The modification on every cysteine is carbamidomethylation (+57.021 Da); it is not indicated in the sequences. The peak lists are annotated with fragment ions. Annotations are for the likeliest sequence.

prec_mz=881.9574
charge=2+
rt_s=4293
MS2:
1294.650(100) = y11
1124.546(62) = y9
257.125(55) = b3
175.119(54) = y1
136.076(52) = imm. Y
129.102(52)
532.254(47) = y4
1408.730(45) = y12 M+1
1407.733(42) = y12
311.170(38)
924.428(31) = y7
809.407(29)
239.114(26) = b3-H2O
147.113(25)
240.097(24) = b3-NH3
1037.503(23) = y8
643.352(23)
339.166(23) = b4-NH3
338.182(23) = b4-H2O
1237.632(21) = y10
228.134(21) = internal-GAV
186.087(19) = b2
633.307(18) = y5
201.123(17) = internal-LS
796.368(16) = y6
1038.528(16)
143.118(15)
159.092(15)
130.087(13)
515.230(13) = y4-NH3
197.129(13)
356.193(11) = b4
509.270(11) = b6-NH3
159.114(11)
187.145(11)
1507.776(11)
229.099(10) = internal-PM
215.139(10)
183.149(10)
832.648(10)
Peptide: QGAVLGLSIQYTPMER
Match probability: 0.99
Modifications: none; Calculated mass: 1761.9084 Da; Precursor mass error: -4.6 ppm; Share of listed intensity explained: 72%; Bond coverage: 12 of 15; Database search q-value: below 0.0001

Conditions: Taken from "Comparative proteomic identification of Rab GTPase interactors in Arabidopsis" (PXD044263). Source organism: Arabidopsis thaliana. Conditions of this sample: strain: Col-0; material: roots; treatment: naphthyl acetic acid; dose: 5 µM; time: 3 days after treatment (17 days growth); medium: 0.3x Murashige and Skoog, 1% sucrose, liquid; extract: anti-GFP co-immunoprecipitation of crosslinked microsomes. Proteins were proteolysed with trypsin. Analysis was carried out on Q Exactive.